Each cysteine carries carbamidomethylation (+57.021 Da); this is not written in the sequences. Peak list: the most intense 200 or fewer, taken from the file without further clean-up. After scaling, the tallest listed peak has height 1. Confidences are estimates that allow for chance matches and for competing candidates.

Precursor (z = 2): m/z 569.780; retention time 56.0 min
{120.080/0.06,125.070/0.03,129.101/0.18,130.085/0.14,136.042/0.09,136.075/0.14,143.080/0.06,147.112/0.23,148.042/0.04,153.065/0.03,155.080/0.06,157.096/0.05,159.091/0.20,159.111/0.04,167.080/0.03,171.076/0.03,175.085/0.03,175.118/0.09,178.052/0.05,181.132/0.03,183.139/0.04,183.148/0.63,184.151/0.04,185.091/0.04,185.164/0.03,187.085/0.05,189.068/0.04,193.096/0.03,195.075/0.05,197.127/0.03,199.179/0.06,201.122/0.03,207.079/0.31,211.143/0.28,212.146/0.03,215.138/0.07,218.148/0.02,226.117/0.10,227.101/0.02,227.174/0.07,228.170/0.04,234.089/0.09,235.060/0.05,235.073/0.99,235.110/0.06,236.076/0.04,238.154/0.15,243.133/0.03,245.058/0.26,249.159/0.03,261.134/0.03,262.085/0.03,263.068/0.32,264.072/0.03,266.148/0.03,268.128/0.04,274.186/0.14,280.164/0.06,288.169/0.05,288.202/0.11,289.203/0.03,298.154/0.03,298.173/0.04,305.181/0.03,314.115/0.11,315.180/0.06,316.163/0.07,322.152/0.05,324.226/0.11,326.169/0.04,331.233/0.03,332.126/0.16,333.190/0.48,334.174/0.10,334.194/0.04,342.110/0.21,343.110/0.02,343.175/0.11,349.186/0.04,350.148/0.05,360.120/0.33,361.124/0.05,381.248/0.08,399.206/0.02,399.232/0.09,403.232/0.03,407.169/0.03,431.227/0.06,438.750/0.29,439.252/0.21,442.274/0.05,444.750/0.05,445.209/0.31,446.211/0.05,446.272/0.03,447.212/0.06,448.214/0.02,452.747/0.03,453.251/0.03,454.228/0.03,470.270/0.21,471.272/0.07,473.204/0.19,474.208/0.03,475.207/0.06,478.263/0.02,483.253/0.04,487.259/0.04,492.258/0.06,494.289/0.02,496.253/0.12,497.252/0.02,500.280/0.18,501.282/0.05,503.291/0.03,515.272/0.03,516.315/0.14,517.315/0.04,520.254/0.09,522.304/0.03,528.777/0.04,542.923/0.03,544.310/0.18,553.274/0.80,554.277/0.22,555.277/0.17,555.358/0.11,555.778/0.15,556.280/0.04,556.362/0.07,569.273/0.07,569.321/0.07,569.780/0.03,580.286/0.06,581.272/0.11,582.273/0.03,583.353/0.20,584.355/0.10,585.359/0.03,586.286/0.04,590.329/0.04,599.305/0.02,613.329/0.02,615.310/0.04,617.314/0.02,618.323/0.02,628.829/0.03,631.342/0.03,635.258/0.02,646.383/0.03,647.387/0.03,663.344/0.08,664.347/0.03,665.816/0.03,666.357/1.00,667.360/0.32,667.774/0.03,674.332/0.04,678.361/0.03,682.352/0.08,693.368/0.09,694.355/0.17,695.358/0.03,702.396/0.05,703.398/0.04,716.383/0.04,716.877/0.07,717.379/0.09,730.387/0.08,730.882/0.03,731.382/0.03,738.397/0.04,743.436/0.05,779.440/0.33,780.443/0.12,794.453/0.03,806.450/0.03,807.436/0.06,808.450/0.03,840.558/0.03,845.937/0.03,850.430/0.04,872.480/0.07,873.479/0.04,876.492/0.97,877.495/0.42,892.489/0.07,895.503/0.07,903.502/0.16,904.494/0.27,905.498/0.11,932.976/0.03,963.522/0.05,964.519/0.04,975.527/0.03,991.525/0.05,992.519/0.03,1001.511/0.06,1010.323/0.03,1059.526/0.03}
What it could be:
1) [+27.9949]-M[+15.9949]SPILGYWK, probability 70%
2) M[+15.9949]S[+27.9949]PILGYWK, probability 20%
The site of the modification is ambiguous.
Source protein: Glutathione S-transferase class-mu 26 kDa isozyme (P08515)
Explained peaks (top candidate): 147.112 [y_1 +K], 333.190 [y_2 +W], 496.253 [y_3 +Y], 553.274 [y_4 +G], 666.357 [y_5 +L], 779.440 [y_6 +I], 876.492 [y_7 +P], 438.750 [y_7++], 963.522 [y_8 +S], 263.068 [b_2 +[+27.9949]-M[+15.9949]S], 360.120 [b_3 +P], 473.204 [b_4 +I], 586.286 [b_5 +L], 129.101 [y_1-H2O], 130.085 [y_1-NH3], 315.180 [y_2-H2O], 316.163 [y_2-NH3], 245.058 [b_2-H2O], 342.110 [b_3-H2O], 148.042 [a_1], 235.073 [a_2], 332.126 [a_3], 445.209 [a_4], 569.780 [precursor++], 157.096 [internal SP-CO], 167.080 [internal SP-H2O], 183.148 [internal PI-CO], 185.091 [internal SP], 199.179 [internal IL-CO], 211.143 [internal PI], 227.174 [internal IL], 280.164 [internal SPI-H2O], 298.173 [internal SPI], 322.152 [internal YW-CO], 324.226 [internal PIL], 334.174 [internal LGY], 350.148 [internal YW], 381.248 [internal PILG], 407.169 [internal GYW], 520.254 [internal LGYW], 544.310 [internal PILGY], 730.387 [internal PILGYW], 136.075 [immonium Y], 159.091 [immonium W], 184.151 [internal PI-CO 13C], 212.146 [internal PI 13C], 236.076 [a_2 13C], 264.072 [b_2 13C], 334.194 [y_2 13C], 343.110 [b_3-H2O 13C], 361.124 [b_3 13C], 439.252 [y_7++ 13C], 446.211 [a_4 13C], 474.208 [b_4 13C], 497.252 [y_3 13C], 554.277 [y_4 13C], 667.360 [y_5 13C], 780.443 [y_6 13C], 877.495 [y_7 13C], 964.519 [y_8 13C]

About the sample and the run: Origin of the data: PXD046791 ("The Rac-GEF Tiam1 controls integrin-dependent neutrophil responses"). The specimen is from Mus musculus. The study asks how the Rac-GEF Tiam1 controls neutrophil adhesion, migration and effector responses. Proteins binding nucleotide-free GST-Rac1-G15A were pulled down from fMLP-stimulated wild type and Tiam1 knockout mouse neutrophils and identified by mass spectrometry. Sample conditions: material: neutrophils; treatment: fMLP; bait GST-Rac1-G15A; extract: GST-Rac1-G15A pull-down, high-pH reversed-phase fractions. Digestion was done with trypsin. Mass spectrometer Orbitrap Fusion Lumos, fragmentation HCD.